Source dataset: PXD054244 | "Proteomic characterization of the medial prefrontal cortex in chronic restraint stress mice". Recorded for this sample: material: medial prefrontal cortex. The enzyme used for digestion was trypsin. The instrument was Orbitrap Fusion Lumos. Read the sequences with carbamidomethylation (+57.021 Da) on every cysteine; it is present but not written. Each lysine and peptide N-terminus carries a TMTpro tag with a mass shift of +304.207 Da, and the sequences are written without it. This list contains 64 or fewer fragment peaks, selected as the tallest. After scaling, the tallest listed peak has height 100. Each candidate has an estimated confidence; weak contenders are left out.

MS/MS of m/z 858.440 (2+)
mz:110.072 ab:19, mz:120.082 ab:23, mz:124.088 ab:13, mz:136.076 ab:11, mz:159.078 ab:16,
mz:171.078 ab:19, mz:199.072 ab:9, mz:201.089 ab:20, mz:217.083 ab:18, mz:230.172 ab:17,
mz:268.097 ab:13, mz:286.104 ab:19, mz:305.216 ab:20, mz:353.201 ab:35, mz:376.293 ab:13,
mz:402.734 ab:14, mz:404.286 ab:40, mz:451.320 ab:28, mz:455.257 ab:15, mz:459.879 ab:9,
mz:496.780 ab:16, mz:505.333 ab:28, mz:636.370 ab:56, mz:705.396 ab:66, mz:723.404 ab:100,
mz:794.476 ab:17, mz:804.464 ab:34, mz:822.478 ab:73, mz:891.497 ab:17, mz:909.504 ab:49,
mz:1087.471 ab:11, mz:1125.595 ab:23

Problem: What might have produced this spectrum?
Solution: VTMSVSTDTSAEAL
P(correct): 99%
Alternative assignments: none

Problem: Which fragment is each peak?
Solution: internal SA = 159.078; internal TD-H2O = 199.072; internal AE = 201.089; internal TD = 217.083; cleaved tag = 305.216; a1 = 376.293; b1 = 404.286; b2 = 505.333; b3 = 636.370; b4-H2O = 705.396; b4 = 723.404; a5 = 794.476; b5-H2O = 804.464; b5 = 822.478; b6-H2O = 891.497; b6 = 909.504; b8 = 1125.595

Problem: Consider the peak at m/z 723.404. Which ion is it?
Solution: m/z 723.404, ion b4, the first 4 residues (VTMS), charge 1+.

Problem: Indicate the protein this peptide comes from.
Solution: Cannabinoid receptor 1 (Cnr1, P47746), residues 460 to 473.

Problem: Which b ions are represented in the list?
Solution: b1, b2, b3, b4, b5, b6 and b8.